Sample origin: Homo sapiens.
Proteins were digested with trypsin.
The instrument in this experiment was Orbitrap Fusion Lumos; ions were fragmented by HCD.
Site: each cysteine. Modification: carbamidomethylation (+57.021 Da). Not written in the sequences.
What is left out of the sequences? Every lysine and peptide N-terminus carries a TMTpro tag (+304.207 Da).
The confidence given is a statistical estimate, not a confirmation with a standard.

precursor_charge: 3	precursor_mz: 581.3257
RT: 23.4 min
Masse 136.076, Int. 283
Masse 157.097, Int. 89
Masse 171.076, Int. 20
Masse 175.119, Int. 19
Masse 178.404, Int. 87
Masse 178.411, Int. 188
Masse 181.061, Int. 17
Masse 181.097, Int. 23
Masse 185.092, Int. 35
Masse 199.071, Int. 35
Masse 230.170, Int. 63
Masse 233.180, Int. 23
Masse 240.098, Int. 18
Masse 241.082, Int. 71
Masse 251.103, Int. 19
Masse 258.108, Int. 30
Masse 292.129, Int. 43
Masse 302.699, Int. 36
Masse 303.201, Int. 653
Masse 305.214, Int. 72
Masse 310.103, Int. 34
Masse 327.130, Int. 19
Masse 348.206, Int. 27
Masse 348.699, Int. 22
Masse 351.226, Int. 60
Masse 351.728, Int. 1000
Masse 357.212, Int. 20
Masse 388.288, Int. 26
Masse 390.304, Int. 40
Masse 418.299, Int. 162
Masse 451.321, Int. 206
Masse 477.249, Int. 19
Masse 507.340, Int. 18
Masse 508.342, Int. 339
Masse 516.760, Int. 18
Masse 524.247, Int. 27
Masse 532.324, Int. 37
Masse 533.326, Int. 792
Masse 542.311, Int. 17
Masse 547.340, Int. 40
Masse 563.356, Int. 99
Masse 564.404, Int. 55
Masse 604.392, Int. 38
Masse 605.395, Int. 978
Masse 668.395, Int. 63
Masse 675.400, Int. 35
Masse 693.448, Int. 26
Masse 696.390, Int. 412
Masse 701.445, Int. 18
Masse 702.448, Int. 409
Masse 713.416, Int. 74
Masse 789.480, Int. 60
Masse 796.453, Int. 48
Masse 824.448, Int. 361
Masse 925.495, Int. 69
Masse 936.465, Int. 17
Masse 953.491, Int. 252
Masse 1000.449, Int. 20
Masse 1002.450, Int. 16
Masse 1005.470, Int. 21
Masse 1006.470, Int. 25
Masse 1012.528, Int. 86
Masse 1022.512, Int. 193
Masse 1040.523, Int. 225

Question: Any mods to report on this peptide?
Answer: No, none.

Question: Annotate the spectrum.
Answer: 451.321 -> y1 +K; 508.342 -> y2 +G; 605.395 -> y3 +P; 303.201 -> y3++; 702.448 -> y4 +P; 351.728 -> y4++; 789.480 -> y5 +S; 418.299 -> b1 +L; 533.326 -> b2 +D; 696.390 -> b3 +Y; 824.448 -> b4 +Q; 953.491 -> b5 +E; 1040.523 -> b6 +S; 936.465 -> b5-NH3; 1022.512 -> b6-H2O; 390.304 -> a1; 668.395 -> a3; 796.453 -> a4; 925.495 -> a5; 1012.528 -> a6; 157.097 -> internal SP-CO; 185.092 -> internal SP; 240.098 -> internal QE-H2O; 258.108 -> internal QE; 292.129 -> internal YQ; 136.076 -> Y immonium; 305.214 -> cleaved tag

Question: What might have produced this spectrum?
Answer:
1. LDYQESPPGK: 99%

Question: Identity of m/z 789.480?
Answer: m/z 789.480 is assigned as y5, that is, the last 5 residues (SPPGK), charge 1+.

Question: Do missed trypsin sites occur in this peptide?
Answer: Zero missed sites.

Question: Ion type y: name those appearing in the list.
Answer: y1, y2, y3, y4 and y5.